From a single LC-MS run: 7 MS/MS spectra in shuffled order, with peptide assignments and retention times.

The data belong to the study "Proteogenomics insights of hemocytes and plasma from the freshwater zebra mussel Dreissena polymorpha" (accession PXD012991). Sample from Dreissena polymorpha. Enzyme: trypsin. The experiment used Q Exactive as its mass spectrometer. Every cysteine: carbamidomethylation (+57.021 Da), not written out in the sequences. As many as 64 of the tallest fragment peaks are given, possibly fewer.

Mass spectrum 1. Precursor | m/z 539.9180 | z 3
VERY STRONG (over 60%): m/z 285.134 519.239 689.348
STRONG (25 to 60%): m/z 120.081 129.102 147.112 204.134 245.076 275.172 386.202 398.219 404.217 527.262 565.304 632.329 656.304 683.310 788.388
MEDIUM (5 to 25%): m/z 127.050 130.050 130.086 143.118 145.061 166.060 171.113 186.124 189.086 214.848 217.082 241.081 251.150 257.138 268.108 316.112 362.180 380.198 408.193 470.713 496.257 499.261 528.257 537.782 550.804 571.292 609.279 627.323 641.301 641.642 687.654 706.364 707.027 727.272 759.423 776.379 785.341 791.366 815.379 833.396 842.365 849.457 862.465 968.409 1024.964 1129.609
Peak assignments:
147.112	y1
204.134	y2
275.172	y3
404.217	y4
519.239	y5
632.329	y6
689.348	y7
776.379	y8
833.396	y9
285.134	b2
398.219	b3
527.262	b4
656.304	b5
785.341	b6
842.365	b7
129.102	y1-H2O
130.086	y1-NH3
186.124	y2-H2O
386.202	y4-H2O
408.193	y9-H2O++
968.409	b9-H2O
257.138	a2
127.050	internal GS-H2O
143.118	internal GL-CO
145.061	internal GS
171.113	internal GL
217.082	internal DE-CO
245.076	internal DE
251.150	internal HL
316.112	internal EEG
120.081	Imm-F
What it could be: {"FHLEEEGSGLDEAGK": "99%"}
Eluted at 42.2 min

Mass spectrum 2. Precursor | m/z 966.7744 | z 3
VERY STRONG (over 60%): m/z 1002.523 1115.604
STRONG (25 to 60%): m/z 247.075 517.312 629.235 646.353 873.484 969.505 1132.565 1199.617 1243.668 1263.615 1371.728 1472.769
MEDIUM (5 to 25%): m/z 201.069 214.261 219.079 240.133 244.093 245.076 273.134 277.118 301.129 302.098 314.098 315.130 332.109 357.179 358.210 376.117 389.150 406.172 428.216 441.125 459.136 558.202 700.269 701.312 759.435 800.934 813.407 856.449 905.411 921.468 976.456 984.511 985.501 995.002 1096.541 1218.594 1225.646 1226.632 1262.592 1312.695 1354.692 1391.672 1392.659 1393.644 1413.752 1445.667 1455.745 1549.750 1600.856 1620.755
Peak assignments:
517.312	y4
646.353	y5
759.435	y6
873.484	y7
1002.523	y8
1115.604	y9
1243.668	y10
1371.728	y11
1472.769	y12
1600.856	y13
800.934	y13++
1096.541	y17++
1218.594	y19++
247.075	b2
376.117	b3
856.449	y7-NH3
984.511	y8-H2O
985.501	y8-NH3
1225.646	y10-H2O
1226.632	y10-NH3
1354.692	y11-NH3
1455.745	y12-NH3
921.468	y15-NH3++
995.002	y16-NH3++
219.079	a2
244.093	internal EN
245.076	internal DE
277.118	internal FE
314.098	internal DES-H2O
332.109	internal DES
357.179	internal IEN
358.210	internal KTQ
What it could be: {"MDESDEWFEEKTQQIENLETQLR": "99%"}
Further peaks fit a co-eluting peptide: IAQDLEMYGVNYFEIK [z=2] - b4 428.216, y8 969.505, y9 1132.565, y10 1263.615, y11 1392.659, y13 1620.755
Eluted at 79.9 min

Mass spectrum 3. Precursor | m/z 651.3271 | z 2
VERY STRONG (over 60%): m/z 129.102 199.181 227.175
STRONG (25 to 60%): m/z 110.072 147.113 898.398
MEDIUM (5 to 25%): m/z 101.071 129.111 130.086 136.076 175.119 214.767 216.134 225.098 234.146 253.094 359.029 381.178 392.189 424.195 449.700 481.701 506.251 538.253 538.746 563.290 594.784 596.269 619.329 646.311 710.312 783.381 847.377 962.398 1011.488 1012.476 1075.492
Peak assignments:
147.113	y1
234.146	y2
381.178	y3
596.269	y5
710.312	y6
847.377	y7
424.195	y7++
962.398	y8
481.701	y8++
1075.492	y9
538.253	y9++
594.784	y10++
227.175	b2
129.102	y1-H2O
130.086	y1-NH3
216.134	y2-H2O
646.311	y6-CH4SO
392.189	y7-CH4SO++
898.398	y8-CH4SO
1011.488	y9-CH4SO
199.181	a2
619.329	parent-CH4SO++
225.098	internal DH-CO
253.094	internal DH
110.072	Imm-H
What it could be: {"ILIDHNTNM(+15.99)SK": "99%"}
Eluted at 21.6 min

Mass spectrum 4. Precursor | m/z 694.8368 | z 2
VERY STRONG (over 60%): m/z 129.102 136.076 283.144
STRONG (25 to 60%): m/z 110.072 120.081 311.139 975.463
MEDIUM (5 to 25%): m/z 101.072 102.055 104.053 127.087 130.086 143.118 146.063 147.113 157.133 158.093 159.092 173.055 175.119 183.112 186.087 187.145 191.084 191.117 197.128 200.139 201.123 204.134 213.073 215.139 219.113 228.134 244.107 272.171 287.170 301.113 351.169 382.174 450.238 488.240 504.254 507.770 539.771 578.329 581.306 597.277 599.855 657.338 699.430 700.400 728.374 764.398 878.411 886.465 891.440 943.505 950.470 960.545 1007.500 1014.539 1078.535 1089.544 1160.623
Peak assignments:
147.113	y1
204.134	y2
351.169	y3
450.238	y4
578.329	y5
764.398	y7
950.470	y8
1007.500	y9
504.254	y9++
1078.535	y10
539.771	y10++
311.139	b2
382.174	b3
129.102	y1-H2O
130.086	y1-NH3
287.170	y3-CH4SO
700.400	y7-CH4SO
943.505	y9-CH4SO
1014.539	y10-CH4SO
507.770	y10-CH4SO++
283.144	a2
191.117	internal FA-CO
219.113	internal FA
244.107	internal GW
104.053	Imm-M
120.081	Imm-F
136.076	Imm-Y
159.092	Imm-W
What it could be: {"YFAGWADKVM(+15.99)GK": "99%"}
Eluted at 46.8 min

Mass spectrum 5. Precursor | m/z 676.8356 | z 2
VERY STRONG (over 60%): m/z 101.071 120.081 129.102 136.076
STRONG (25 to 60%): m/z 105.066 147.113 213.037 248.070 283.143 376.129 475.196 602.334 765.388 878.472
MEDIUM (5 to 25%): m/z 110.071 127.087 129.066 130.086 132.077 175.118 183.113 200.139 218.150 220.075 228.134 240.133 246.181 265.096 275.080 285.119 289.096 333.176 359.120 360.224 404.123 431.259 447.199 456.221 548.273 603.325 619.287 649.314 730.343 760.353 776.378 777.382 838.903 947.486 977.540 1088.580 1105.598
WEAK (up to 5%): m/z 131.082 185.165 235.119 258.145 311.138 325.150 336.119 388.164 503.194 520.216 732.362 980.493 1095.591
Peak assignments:
147.113	y1
246.181	y2
360.224	y3
431.259	y4
765.388	y7
878.472	y8
977.540	y9
1105.598	y10
248.070	b2
376.129	b3
475.196	b4
129.102	y1-H2O
130.086	y1-NH3
1088.580	y10-NH3
220.075	a2
447.199	a4
200.139	internal QV-CO
228.134	internal QV
289.096	internal CQ
388.164	internal CQV
101.071	Imm-Q
136.076	Imm-Y
What it could be: {"SCQVIYGNANVK": "99%"}
Eluted at 34.5 min

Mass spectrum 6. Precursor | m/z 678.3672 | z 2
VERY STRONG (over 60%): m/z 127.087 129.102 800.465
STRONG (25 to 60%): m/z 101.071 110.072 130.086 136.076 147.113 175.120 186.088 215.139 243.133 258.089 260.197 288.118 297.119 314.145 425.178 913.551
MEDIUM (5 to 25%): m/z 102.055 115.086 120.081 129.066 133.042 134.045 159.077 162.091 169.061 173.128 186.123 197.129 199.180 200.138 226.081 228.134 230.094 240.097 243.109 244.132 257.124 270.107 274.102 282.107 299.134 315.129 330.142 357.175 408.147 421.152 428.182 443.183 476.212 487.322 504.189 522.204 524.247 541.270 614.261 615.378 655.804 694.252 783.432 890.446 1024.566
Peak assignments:
147.113	y1
260.197	y2
487.322	y4
615.378	y5
800.465	y7
913.551	y8
315.129	b3
443.183	b4
129.102	y1-H2O
130.086	y1-NH3
783.432	y7-NH3
1024.566	y9-NH3
169.061	b2-H2O
297.119	b3-H2O
425.178	b4-H2O
102.055	a1
159.077	a2
314.145	internal GQQ
101.071	Imm-Q
What it could be: {"EGQQIGQQNILK": "99%"}
Eluted at 40.2 min

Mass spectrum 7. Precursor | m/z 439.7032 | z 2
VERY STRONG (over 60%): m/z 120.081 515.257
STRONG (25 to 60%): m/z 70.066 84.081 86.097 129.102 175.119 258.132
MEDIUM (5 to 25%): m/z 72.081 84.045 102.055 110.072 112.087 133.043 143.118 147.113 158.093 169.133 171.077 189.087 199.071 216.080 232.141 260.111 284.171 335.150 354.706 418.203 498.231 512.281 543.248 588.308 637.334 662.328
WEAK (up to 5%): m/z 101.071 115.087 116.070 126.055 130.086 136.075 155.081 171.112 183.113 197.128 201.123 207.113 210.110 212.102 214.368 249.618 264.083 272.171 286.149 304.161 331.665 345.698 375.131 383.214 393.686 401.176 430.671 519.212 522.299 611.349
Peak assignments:
175.119	y1
304.161	y2
418.203	y3
515.257	y4
258.132	y4++
662.328	y5
331.665	y5++
158.093	y1-NH3
286.149	y2-H2O
401.176	y3-NH3
498.231	y4-NH3
249.618	y4-NH3++
199.071	b2-H2O
102.055	a1
189.087	a2
212.102	internal PN
70.066	Imm-P
84.045	Imm-E-H2O
112.087	Imm-R-NH3
120.081	Imm-F
What it could be: {"ESFPNER": "98%"}
Eluted at 24.3 min